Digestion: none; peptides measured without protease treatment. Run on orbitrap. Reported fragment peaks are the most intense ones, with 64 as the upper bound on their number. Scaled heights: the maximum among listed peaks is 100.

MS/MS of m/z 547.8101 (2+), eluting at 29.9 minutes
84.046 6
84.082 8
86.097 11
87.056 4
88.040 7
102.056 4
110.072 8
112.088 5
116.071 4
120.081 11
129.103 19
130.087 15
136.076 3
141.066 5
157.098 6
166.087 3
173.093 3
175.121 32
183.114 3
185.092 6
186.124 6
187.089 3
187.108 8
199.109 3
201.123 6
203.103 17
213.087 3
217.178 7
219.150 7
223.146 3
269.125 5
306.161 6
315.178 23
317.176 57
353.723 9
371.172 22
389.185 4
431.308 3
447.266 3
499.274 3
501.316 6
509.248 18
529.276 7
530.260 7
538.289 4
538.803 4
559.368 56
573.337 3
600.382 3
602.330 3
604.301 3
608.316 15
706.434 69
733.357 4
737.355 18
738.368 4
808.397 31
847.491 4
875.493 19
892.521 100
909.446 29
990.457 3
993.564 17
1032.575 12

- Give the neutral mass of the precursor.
  First m/z − 1.00728, then × 2: 1093.606 Da.

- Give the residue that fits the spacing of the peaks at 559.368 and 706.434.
  The separation is 147.066, consistent with phenylalanine (F) at residue mass 147.068.

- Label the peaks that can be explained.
  175.121 → y1
431.308 → y3
559.368 → y5
706.434 → y6
353.723 → y6^2+
892.521 → y7
993.564 → y8
203.103 → b2
389.185 → b3
875.493 → y7-17
185.092 → b2-18
371.172 → b3-18
538.803 → p-18^2+
84.082 → immonium K-17
112.088 → immonium R-17
120.081 → immonium F

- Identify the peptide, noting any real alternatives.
  TTWFGAKKR
Reliability: high